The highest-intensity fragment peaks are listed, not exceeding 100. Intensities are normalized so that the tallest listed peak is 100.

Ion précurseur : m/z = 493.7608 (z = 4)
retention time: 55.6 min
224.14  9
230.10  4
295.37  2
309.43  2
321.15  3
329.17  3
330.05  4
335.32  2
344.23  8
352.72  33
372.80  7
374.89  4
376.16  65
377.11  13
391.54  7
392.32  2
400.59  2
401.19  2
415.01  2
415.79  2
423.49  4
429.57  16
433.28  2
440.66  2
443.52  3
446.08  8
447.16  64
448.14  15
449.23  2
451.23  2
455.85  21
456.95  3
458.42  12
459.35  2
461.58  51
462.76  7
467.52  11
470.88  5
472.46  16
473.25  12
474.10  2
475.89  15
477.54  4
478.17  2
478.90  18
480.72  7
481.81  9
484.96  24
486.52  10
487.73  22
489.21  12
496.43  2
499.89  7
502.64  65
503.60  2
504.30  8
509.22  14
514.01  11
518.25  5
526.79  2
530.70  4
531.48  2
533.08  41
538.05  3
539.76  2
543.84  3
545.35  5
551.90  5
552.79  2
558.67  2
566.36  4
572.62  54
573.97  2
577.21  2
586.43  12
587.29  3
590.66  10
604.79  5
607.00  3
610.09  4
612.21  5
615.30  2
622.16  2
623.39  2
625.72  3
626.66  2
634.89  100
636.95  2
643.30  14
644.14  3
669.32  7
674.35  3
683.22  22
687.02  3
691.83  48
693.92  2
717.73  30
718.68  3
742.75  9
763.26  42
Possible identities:
1) [+229.1629]-INETISHEDPC[+57.0215]AK[+229.1629] [99%]
Chemical formula: C78[13C]8H140N20[15N]2O28S
Precursor error: +0.2 ppm
Share of listed intensity explained: 35%
Cleavages seen: 5 of 12
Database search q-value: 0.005
From protein: Ran-binding protein 6 (Ranbp6, Q8BIV3)
Taxon: Mus musculus
Neutral mass: 1971.014 Da
Order not shown by the fragments: I1-T4, I5-D9
Labelled peaks:
b9²⁺	634.89
y1	376.16
y2	447.16
b11²⁺	763.26
y4²⁺	352.72
b10²⁺	683.22
y2 iso1	448.14
y9²⁺	643.30
y1 iso1	377.11
b3 or y8²⁺	586.43
precursor-H2O⁴⁺	489.21
y2²⁺	224.14

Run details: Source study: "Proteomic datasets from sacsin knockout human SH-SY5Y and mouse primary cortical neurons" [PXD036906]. This one is from Mus musculus. Protease: trypsin. Method used for fragmentation: CID. Low-resolution MS/MS; allow 0.5 m/z on fragment masses.